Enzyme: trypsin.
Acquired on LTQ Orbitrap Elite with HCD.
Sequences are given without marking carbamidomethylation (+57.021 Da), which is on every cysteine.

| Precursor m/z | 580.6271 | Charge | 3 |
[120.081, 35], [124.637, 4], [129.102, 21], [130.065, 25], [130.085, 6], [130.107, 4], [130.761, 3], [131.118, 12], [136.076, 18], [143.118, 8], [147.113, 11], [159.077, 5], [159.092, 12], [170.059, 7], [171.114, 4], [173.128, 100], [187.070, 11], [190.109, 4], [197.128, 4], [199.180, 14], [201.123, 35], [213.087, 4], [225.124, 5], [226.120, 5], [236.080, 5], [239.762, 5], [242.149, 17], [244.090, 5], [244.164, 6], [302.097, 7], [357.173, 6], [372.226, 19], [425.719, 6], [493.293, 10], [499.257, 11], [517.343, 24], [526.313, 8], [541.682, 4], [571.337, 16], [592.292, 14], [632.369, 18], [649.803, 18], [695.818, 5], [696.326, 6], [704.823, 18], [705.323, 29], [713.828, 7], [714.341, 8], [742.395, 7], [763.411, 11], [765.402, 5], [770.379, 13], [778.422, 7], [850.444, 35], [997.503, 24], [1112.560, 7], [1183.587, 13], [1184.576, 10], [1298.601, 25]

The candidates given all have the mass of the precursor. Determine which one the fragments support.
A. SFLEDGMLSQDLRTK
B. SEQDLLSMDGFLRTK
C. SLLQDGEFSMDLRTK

C; SLLQDGEFSMDLRTK. The number of matched b and y ions is 3 for A, 2 for B and 15 for C.

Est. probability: 99%
Peak assignments:
120.081	imm F
129.102	y(1)-18
130.085	y(1)-17
130.107	y(1)-18 iso1
147.113	y(1)
159.077	int GE-28
173.128	a(2)
187.070	int GE
201.123	b(2)
242.149	int LQ
244.090	int QD
302.097	int DGE
357.173	int LQD
425.719	y(7)(2+)
499.257	y(8)(2+)
517.343	y(4)
592.292	y(10)(2+)
632.369	y(5)
649.803	y(11)(2+)
704.823	y(12)-18(2+)
705.323	y(12)-17(2+)
713.828	y(12)(2+)
763.411	y(6)
770.379	y(13)(2+)
850.444	y(7)
997.503	y(8)
1183.587	y(10)
1298.601	y(11)